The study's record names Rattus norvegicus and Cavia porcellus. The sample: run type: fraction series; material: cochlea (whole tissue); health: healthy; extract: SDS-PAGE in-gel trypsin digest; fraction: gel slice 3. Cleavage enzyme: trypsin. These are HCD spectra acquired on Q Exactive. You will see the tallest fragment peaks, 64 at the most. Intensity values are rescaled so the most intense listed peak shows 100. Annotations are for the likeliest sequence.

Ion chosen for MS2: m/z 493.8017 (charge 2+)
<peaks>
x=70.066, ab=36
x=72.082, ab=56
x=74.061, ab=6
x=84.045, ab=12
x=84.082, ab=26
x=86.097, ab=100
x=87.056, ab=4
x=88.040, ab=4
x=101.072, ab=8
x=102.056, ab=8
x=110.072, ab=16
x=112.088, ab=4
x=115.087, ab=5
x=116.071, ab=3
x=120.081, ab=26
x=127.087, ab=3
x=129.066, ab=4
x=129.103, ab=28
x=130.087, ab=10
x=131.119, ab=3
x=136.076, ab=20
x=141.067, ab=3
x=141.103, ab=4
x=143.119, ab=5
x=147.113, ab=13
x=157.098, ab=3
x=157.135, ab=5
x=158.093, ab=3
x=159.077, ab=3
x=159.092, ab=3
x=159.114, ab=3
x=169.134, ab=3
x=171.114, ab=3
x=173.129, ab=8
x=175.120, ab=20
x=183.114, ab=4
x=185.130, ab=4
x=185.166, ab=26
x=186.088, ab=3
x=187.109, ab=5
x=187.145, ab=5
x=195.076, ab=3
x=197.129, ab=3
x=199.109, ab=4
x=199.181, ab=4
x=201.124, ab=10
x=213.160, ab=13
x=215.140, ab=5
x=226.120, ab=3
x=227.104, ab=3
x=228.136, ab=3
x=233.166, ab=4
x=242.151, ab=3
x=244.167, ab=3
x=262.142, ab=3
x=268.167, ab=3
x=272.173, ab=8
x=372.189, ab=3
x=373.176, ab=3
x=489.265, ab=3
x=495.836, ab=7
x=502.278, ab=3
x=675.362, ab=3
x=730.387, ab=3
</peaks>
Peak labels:
- 147.113: y1
- 262.142: y2
- 489.265: y4
- 675.362: y6
- 213.160: b2
- 129.103: y1-H2O
- 130.087: y1-NH3
- 372.189: y3-H2O
- 373.176: y3-NH3
- 185.166: a2
- 72.082: V immonium
- 84.045: Q-NH3 immonium
- 84.082: K-NH3 immonium
- 86.097: L/I immonium
- 88.040: D immonium
- 101.072: Q immonium
Likeliest peptide: VLVSVVQDK
Confidence: almost certain
PTMs: none
Formula: C44H79N11O14
Error: +8.2 ppm
Intensity explained: 51%
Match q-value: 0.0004
From protein: Complement factor B (CFB, H0VUK8)
Location: 322-330
Species: Cavia porcellus
Measured neutral mass: 985.589 Da
Order taken from the database: V1-L2, S4-V5, V6-Q7